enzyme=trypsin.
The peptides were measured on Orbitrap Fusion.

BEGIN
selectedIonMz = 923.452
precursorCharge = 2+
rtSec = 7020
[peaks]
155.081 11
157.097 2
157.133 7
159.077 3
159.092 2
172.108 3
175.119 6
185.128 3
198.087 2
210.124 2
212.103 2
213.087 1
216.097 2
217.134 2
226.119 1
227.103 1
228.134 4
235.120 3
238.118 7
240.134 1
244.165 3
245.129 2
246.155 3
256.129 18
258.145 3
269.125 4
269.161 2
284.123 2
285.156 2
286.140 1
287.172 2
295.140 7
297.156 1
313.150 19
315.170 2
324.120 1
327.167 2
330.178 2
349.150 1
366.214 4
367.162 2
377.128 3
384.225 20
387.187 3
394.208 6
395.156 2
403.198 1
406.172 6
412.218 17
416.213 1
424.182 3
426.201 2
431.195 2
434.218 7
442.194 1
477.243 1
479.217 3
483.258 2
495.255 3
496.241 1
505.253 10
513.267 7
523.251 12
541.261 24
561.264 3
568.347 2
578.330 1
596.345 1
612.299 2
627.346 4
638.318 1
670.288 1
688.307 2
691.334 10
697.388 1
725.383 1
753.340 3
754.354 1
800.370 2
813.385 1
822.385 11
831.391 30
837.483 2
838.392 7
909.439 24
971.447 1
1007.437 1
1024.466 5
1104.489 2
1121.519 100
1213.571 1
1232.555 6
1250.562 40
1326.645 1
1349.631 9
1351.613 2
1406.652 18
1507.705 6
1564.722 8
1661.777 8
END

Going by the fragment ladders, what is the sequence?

The precursor at m/z 923.452, charge 2+, has a neutral mass of 1844.889 Da.

The y ladder begins at 19.018 (water plus a proton) and is read from the C-terminus:
y1 175.119: +156.101 = R
y2 246.155: +71.036 = A
y4 434.218: +188.063 = a gap (could be G + M, or S + T, in either order)
y5 505.253: +71.035 = A
y6 691.334: +186.081 = W
y8 909.439: +218.105 = a gap (could be A + F, in either order)
y9 1024.466: +115.027 = D
y10 1121.519: +97.053 = P
y11 1250.562: +129.043 = E
y12 1349.631: +99.069 = V
y13 1406.652: +57.021 = G
y14 1507.705: +101.053 = T
y15 1564.722: +57.017 = G
y16 1661.777: +97.055 = P
End of the y ladder to MH+: 184.12 = a gap (could be A + L/I, in either order)

b ions read from the N-terminal end; the starting point is a proton (1.007):
b2 185.128: +184.121 = a gap (could be A + L/I, in either order)
b(n) 596.345: +411.217 = residues not identified by this step
b(n) 725.383: +129.038 = E

What the steps support is {184.121}PGTGVEPD{218.105}WA{188.063}AR; they leave the rest open.

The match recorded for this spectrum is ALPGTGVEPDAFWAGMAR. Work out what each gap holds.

Gap 184.121 -> AL (184.121)
Gap 218.105 -> AF (218.106)
Gap 188.063 -> GM (188.062)
The peptide's calculated mass is 1844.888 Da.

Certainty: confident
Peaks accounted for:
155.081 → int. PG
157.097 → int. GV
157.133 → a2
159.077 → int. GT
159.092 → imm W
175.119 → y1
185.128 → b2
198.087 → int. GTG-H2O
213.087 → int. PD
216.097 → int. GTG
227.103 → int. EP
238.118 → int. PGT-H2O
240.134 → int. TGV-H2O
246.155 → y2
256.129 → int. PGT
258.145 → int. TGV
284.123 → int. PDA
286.140 → int. GVE
313.150 → int. PGTG
387.187 → int. TGVE
412.218 → int. PGTGV
431.195 → int. PDAF
434.218 → y4
505.253 → y5
541.261 → int. PGTGVE
561.264 → y10++
568.347 → a7
578.330 → b7-H2O
596.345 → b7
688.307 → int. PDAFWA
691.334 → y6
697.388 → a8
725.383 → b8
754.354 → y14++
822.385 → y16-H2O++
831.391 → y16++
909.439 → y8
1007.437 → y9-NH3
1024.466 → y9
1104.489 → y10-NH3
1121.519 → y10
1232.555 → y11-H2O
1250.562 → y11
1349.631 → y12
1406.652 → y13
1507.705 → y14
1564.722 → y15
1661.777 → y16